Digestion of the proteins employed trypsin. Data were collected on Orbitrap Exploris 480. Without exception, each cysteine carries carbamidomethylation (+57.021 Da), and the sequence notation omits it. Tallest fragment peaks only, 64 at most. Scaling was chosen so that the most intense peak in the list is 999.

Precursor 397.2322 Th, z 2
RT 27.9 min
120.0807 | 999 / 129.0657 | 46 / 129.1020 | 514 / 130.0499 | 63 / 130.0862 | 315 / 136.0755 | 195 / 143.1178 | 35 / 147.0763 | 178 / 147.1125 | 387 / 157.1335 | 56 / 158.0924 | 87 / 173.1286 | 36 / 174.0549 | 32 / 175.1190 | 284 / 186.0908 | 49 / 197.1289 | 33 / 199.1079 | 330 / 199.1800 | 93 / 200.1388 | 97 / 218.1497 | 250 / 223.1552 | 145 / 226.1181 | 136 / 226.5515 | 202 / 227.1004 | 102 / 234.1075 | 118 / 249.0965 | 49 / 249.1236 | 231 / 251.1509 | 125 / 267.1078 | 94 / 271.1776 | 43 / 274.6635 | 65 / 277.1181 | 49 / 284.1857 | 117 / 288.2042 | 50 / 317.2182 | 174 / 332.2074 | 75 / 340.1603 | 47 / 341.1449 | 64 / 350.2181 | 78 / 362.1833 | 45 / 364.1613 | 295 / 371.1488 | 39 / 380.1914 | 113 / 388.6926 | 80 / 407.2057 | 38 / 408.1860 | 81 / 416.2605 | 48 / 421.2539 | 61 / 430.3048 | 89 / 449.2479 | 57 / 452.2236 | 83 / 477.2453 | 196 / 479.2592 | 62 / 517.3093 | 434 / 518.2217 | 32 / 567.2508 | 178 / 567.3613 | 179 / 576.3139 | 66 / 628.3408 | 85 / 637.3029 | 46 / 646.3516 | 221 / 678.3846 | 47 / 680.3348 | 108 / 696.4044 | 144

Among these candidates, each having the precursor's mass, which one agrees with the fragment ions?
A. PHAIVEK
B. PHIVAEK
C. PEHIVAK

Option C: PEHIVAK. Matches among the b and y ions: 2 for A, 2 for B and 11 for C.

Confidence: almost certain, 99%
Fragment annotation:
| m/z | ion |
|---|---|
| 129.1020 | y1-H2O |
| 130.0862 | y1-NH3 |
| 147.1125 | y1 |
| 199.1079 | a2 |
| 200.1388 | y2-H2O |
| 218.1497 | y2 |
| 227.1004 | b2 |
| 284.1857 | y5++ |
| 317.2182 | y3 |
| 350.2181 | int(HIV) |
| 362.1833 | int(EHI-H2O) |
| 364.1613 | b3 |
| 380.1914 | int(EHI) |
| 421.2539 | int(HIVA) |
| 430.3048 | y4 |
| 449.2479 | a4 |
| 477.2453 | b4 |
| 479.2592 | int(EHIV) |
| 567.3613 | y5 |
| 576.3139 | b5 |
| 696.4044 | y6 |